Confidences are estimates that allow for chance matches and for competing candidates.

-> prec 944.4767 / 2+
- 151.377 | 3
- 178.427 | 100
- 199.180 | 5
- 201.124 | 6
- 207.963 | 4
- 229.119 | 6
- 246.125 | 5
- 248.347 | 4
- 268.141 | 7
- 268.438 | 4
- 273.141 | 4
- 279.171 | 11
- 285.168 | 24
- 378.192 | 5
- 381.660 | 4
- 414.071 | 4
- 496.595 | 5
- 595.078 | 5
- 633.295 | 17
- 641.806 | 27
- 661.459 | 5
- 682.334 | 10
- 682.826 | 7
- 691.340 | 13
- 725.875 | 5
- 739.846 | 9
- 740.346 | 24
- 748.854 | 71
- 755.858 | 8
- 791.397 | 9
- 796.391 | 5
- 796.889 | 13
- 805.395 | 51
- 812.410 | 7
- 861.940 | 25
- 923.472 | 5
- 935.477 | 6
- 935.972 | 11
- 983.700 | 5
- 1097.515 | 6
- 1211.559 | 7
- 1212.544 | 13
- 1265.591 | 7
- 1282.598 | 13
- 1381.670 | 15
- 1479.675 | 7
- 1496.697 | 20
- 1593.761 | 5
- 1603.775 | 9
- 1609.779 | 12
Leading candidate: QRPPDLDTSSNAVDLLF (99%)
Mods: none | Calculated mass: 1886.9374 Da | Bonds covered: 8 of 16 | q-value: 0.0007 | Organism: Homo sapiens | Measured neutral mass: 1886.939 Da
Assigned peaks: int DL-CO at 201.124; int DL at 229.119; b2-NH3 at 268.141; y2 at 279.171; b2 at 285.168; b12-NH3++ at 633.295; b12++ at 641.806; b13-H2O++ at 682.334; b13-NH3++ at 682.826; b13++ at 691.340; b14-H2O++ at 739.846; b14-NH3++ at 740.346; b14++ at 748.854; b15-H2O++ at 796.391; b15-NH3++ at 796.889; b15++ at 805.395; b16++ at 861.940; precursor-H2O++ at 935.477; precursor-NH3++ at 935.972; b10 at 1097.515; b11 at 1211.559; b12-NH3 at 1265.591; b12 at 1282.598; b13 at 1381.670; b14-NH3 at 1479.675; b14 at 1496.697; y15 at 1603.775; b15 at 1609.779

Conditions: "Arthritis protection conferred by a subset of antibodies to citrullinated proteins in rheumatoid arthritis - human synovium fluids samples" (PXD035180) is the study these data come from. The origin of the sample is Homo sapiens. Conditions of this sample: material: synovial fluid, immunoprecipitated; clinical group: rheumatoid arthritis. enzyme=trypsin. Instrument: Orbitrap Fusion Lumos (fragmentation by HCD).